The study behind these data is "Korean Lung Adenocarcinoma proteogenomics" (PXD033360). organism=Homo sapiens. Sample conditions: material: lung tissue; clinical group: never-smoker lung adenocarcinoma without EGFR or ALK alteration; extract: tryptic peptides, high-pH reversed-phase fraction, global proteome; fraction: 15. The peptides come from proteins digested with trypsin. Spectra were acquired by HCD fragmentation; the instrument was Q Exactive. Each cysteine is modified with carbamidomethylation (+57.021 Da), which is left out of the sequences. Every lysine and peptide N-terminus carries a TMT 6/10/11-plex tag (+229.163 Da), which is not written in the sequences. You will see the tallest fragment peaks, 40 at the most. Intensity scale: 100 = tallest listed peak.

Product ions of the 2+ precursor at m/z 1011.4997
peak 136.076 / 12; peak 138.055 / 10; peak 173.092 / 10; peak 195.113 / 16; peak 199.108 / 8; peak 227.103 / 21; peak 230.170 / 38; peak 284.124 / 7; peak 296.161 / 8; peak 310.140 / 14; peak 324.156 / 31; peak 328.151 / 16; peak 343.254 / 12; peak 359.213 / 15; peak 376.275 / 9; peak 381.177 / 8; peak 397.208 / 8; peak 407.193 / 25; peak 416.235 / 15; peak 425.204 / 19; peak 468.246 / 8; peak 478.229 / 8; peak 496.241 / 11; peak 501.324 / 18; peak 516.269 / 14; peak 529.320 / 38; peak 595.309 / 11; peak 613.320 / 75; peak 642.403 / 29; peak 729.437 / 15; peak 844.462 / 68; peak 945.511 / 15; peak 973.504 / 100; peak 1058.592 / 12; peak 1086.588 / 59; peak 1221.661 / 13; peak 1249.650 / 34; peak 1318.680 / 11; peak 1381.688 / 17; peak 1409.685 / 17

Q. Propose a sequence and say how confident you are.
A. EGILSDEIYCPPETAV 99%

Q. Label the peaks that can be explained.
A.
- 973.504: b7
- 613.320: y6
- 844.462: b6
- 1086.588: b8
- 529.320: b3
- 230.170: whole tag
- 1249.650: b9
- 324.156: internal PPE
- 642.403: b4
- 227.103: internal PE
- 425.204: internal PPET
- 501.324: a3
- 1381.688: a10
- 1409.685: b10
- 195.113: internal PP
- 328.151: internal PET
- 416.235: b2
- 945.511: a7
- 359.213: b1
- 729.437: b5
- 516.269: y5
- 310.140: internal PET-18
- 1221.661: a9
- 136.076: immonium Y
- 1058.592: a8
- 595.309: y6-18
- 496.241: internal PPETA
- 173.092: internal TA
- 199.108: internal PE-28

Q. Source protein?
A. Ezrin (EZR, P15311), residues 108 to 123.